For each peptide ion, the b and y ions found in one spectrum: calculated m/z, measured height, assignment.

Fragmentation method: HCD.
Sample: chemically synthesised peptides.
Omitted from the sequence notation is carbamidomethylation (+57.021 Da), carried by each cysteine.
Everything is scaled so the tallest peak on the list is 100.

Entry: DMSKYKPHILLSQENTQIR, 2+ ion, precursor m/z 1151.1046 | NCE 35
[175.119, 43][y1+] [247.075, 26][b2+] [334.107, 22][b3+] [462.202, 30][b4+]
[625.265, 100][b5+] [631.352, 35][y5+] [726.402, 9][y12++] [753.360, 39][b6+]
[760.395, 9][y6+] [774.928, 17][y13++] [838.976, 17][y14++] [888.453, 17][y7+]
[975.485, 35][y8+] [984.555, 13][y16++] [987.472, 13][b8+] [1028.071, 13][y17++]
[1088.569, 35][y9+] [1093.591, 22][y18++] [1100.556, 17][b9+] [1201.654, 57][y10+]
[1314.738, 22][y11+] [1548.849, 74][y13+]

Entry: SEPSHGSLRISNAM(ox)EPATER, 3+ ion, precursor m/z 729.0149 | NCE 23
[824.410, 67][y15++] [984.981, 100][y18++]

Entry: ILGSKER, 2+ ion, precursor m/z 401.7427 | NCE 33
[175.119, 21][y1+] [227.175, 5][b2+] [260.148, 3][y4++] [288.659, 9][y5++]
[304.162, 3][y2+] [345.201, 18][y6++] [432.257, 4][y3+] [519.289, 7][y4+]
[576.310, 100][y5+] [689.394, 37][y6+]

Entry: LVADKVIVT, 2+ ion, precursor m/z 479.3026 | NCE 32
[120.066, 35][y1+] [213.160, 54][b2+] [219.134, 14][y2+] [284.197, 3][b3+]
[399.224, 5][b4+] [527.319, 70][b5+] [559.381, 3][y5+] [626.387, 100][b6+]
[674.408, 5][y6+] [739.471, 30][b7+] [745.445, 38][y7+] [838.540, 5][b8+]
[844.514, 6][y8+]

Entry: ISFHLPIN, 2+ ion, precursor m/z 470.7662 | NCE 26
[133.061, 100][y1+] [201.123, 12][b2+] [246.145, 5][y2+] [343.198, 15][y3+]
[348.192, 12][b3+] [404.739, 2][b7++] [456.282, 3][y4+] [485.251, 38][b4+]
[598.335, 61][b5+] [695.388, 39][b6+] [740.409, 13][y6+] [808.472, 77][b7+]
[827.441, 25][y7+]